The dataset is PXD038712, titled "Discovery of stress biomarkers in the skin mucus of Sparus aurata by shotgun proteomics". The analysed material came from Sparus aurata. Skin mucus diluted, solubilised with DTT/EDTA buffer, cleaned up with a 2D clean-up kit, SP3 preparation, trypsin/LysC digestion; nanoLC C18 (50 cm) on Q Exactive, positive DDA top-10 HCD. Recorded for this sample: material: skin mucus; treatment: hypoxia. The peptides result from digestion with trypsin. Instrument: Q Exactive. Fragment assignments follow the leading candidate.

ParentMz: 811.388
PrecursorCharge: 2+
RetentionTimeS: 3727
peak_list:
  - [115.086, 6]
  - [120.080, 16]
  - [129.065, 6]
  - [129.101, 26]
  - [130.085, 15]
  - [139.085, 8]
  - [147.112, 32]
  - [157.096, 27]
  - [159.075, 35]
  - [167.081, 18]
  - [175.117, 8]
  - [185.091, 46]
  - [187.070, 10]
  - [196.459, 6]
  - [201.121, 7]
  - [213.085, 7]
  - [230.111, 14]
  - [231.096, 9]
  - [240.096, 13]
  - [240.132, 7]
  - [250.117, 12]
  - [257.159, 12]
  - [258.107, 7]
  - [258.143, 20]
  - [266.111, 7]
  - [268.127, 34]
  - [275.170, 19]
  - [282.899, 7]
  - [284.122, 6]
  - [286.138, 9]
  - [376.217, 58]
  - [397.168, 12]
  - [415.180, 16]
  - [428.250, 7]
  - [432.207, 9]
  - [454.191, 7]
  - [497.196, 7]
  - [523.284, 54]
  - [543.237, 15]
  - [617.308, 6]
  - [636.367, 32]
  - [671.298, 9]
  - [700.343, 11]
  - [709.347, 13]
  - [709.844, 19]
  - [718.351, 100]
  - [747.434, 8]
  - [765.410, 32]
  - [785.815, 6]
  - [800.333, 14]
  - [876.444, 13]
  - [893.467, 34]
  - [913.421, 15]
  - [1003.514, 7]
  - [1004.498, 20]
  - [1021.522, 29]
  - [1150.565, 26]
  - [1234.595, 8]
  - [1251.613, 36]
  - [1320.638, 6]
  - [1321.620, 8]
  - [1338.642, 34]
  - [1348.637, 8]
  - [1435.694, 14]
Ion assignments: 718.351 (y12++), 376.217 (y3+), 523.284 (y4+), 185.091 (int. PS), 1251.613 (y10+), 159.075 (a2+), 893.467 (y7+), 1338.642 (y11+), 268.127 (int. PST-H2O), 147.112 (y1+), 636.367 (y5+), 765.410 (y6+), 1021.522 (y8+), 157.096 (int. PS-CO), 1150.565 (y9+), 129.101 (y1-H2O+), 258.143 (y2-NH3+), 1004.498 (y8-NH3+), 275.170 (y2+), 709.844 (y12-NH3++), 167.081 (int. PS-H2O), 120.080 (imm(F)), 415.180 (int. PSTE), 130.085 (y1-NH3+), 543.237 (int. PSTEQ), 230.111 (int. TQ), 1435.694 (y12+), 709.347 (y12-H2O++), 240.096 (int. EQ-H2O), 876.444 (y7-NH3+), 257.159 (y2-H2O+), 187.070 (b2+), 671.298 (int. PSTEQQ), 286.138 (int. PST), 231.096 (int. TE), 1234.595 (y10-NH3+), 1321.620 (y11-NH3+), 454.191 (b5-H2O+), 258.107 (int. EQ), 213.085 (int. TE-H2O), 1003.514 (y8-H2O+), 266.111 (b3-H2O+), 1320.638 (y11-H2O+), 284.122 (b3+), 617.308 (y10-H2O++)
Assignment: DAPSTEQQELFTQK
ID confidence: 0.99
Elemental formula: C69H108N18O27 | Theoretical neutral mass: 1620.7631 Da | Cleavages seen: 12 of 13 | Source protein: Serine/threonine protein phosphatase 2A regulatory subunit (PPP2R5A, A0A671VE42) | Organism: Sparus aurata